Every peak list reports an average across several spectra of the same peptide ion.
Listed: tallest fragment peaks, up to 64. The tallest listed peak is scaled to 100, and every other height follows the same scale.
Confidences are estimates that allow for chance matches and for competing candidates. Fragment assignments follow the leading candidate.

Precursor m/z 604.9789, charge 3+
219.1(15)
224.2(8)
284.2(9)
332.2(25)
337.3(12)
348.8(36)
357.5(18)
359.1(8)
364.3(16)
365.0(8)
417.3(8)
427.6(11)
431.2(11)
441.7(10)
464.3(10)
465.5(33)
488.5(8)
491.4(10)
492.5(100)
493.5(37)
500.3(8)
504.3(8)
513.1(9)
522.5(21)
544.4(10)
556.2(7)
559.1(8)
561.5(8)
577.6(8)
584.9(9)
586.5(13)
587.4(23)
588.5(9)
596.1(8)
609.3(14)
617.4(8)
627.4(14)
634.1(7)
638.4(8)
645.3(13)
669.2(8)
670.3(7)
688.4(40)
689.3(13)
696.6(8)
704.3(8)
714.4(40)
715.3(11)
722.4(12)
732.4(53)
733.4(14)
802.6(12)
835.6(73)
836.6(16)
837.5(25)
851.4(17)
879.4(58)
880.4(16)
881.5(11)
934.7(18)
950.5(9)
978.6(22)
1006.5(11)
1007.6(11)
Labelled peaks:
337.3	y(3)
500.3	y(4)
587.4	y(5)
688.4	y(6)
835.6	y(7)
934.7	y(8)
584.9	y(10)(2+)
544.4	b(6)
645.3	b(7)
732.4	b(8)
879.4	b(9)
978.6	b(10)
588.5	y(5) iso1
689.3	y(6) iso1
733.4	b(8) iso1
836.6	y(7) iso1
880.4	b(9) iso1
Peptide: RADGSGTSFVFTSYL[Label:13C(6)]AK (prob. 0.99)
Formula: C75[13C]6H123N21O26; Monoisotopic mass: 1811.9149 Da; Cleavages seen: 9 of 16; From protein: Phosphate-binding protein PstS (pstS, P0AG82); Taxon: Escherichia coli; Stretches of unproven order: R1-G6, L15-K17

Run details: The sample derives from Escherichia coli. Note that fragmentation was by HCD. Low-resolution MS/MS; allow 0.5 m/z on fragment masses.